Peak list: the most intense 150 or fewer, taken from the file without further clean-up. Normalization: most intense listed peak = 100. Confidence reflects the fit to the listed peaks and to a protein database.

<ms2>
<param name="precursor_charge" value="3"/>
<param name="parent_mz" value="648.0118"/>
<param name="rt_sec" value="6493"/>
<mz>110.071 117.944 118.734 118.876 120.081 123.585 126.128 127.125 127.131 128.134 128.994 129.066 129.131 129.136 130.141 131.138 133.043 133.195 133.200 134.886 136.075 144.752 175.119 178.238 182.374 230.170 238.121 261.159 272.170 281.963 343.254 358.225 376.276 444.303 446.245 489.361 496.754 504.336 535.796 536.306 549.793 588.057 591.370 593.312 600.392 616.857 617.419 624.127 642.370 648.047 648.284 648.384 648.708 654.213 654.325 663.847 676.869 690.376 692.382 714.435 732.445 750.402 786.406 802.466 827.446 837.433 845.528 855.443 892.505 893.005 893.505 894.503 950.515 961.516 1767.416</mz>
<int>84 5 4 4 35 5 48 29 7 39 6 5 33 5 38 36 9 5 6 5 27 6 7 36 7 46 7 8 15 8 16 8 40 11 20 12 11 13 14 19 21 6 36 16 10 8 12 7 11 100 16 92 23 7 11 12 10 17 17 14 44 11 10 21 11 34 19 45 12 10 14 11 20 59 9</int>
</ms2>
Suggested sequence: (+229.16)-TN(+0.98)FVYHLSDVC(+57.02)K(+229.16), very strong
PTMs: a TMT 6/10/11-plex tag on the N-terminus, deamidation on N2, carbamidomethylation on C11 and a TMT 6/10/11-plex tag on K12; Formula: C82[13C]8H138N18[15N]2O25S; Mass error: +3.3 ppm; Matched intensity: 46%; Backbone bonds with an ion: 10 of 11; Protein: Joining chain of multimeric IgA and IgM (AK6, A0ABI7X8W1); Protein's organism: Felis catus; Residues the ladder does not order: T1-N2
Peak assignments:
- 110.071: immonium H
- 126.128: reporter
- 230.170: cleaved tag
- 855.443: b5
- 376.276: y1
- 128.134: reporter
- 130.141: reporter
- 131.138: reporter
- 120.081: immonium F
- 837.433: y5
- 129.131: reporter
- 127.125: reporter
- 136.075: immonium Y
- 446.245: b2
- 950.515: y6
- 536.306: y2
- 692.382: b4
- 593.312: b3
- 827.446: a5
- 496.754: b6(2+)
- 654.325: b9(2+)
- 750.402: y4
- 133.043: immonium C(cam)
- 127.131: reporter
- 129.136: reporter

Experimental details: Species sampled: Felis catus. Recorded for this sample: material: kidney medulla. Proteolysis: trypsin. The instrument was Orbitrap Fusion Lumos.